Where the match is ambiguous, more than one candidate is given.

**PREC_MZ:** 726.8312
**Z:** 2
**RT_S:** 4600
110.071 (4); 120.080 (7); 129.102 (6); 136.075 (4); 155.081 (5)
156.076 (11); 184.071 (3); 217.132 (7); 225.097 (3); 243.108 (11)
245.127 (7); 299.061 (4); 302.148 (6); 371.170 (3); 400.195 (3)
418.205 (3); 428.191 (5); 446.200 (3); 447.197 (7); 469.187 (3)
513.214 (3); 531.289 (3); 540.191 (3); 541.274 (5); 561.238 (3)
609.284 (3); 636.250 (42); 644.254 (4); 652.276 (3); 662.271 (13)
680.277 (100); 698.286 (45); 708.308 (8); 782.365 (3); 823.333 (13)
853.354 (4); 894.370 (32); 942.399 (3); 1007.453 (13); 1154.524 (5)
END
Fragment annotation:
110.07: H immonium
120.08: F immonium
156.08: y1
184.07: b3-H2O
225.10: y2-H2O
243.11: y2
302.15: int GPF
418.21: a5
428.19: b5-H2O
446.20: b5
447.20: y4
541.27: b6-H2O
561.24: y5
708.31: y6
823.33: y7
894.37: y8
1007.45: y9
1154.52: y10
Shortlist:
#1 GSGPFLADFNGFSH (near certain)
PTMs: none
Molecular formula: C67H89N17O20
Theoretical neutral mass: 1451.6470 Da
Precursor mass error: +0.6 ppm
Explained intensity: 35%
Bond coverage: 9 of 13
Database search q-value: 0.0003
Protein: Agrin (AGRN, O00468)
Position in protein: 1632-1645
Residues whose order the peaks leave open: G1-P4, G11-F12

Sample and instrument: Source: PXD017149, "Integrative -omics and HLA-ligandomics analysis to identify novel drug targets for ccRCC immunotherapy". The sample was prepared from Homo sapiens. Experimental condition: material: tumor tissue; clinical group: clear cell renal cell carcinoma; extract: HLA class II peptides (Tü39 and L243 immunoprecipitation). No protease step here; the peptides were measured undigested. Acquisition: HCD on LTQ Orbitrap.